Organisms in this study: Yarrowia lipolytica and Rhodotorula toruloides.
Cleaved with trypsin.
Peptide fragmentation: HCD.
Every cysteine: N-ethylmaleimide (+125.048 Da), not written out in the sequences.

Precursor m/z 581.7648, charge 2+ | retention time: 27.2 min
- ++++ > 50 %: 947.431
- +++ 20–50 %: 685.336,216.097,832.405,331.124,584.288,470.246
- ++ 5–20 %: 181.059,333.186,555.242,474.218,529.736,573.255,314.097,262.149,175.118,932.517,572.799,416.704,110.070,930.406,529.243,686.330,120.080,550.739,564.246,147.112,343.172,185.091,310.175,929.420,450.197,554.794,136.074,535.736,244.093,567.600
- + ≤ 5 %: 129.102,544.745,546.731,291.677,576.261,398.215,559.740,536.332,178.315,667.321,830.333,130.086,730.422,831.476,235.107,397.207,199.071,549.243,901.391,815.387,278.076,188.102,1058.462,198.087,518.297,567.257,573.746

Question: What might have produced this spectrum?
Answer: SQDFTNHASR (confidence 99%)

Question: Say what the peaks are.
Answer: 947.43 = y8, 685.34 = y6, 216.10 = b2, 832.41 = y7, 331.12 = b3, 584.29 = y5, 470.25 = y4, 333.19 = y3, 474.22 = y8++, 529.74 = y9-NH3++, 573.26 = p-NH3++, 314.10 = b3-NH3, 262.15 = y2, 175.12 = y1, 416.70 = y7++, 110.07 = imm(H), 930.41 = y8-NH3, 529.24 = y9-H2O++, 120.08 = imm(F), 343.17 = y6++, 929.42 = y8-H2O, 244.09 = int QD, 667.32 = y6-H2O, 830.33 = b7, 199.07 = b2-NH3, 188.10 = a2, 1058.46 = y9-NH3, 198.09 = b2-H2O, 567.26 = y5-NH3

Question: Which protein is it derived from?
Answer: Mitochondrial aspartate-glutamate transporter AGC1 (FGENESH: predicted gene_9.465, A0A0K3CJZ1, Rhodotorula toruloides), residues 285 to 294 (shared; other genes: 2).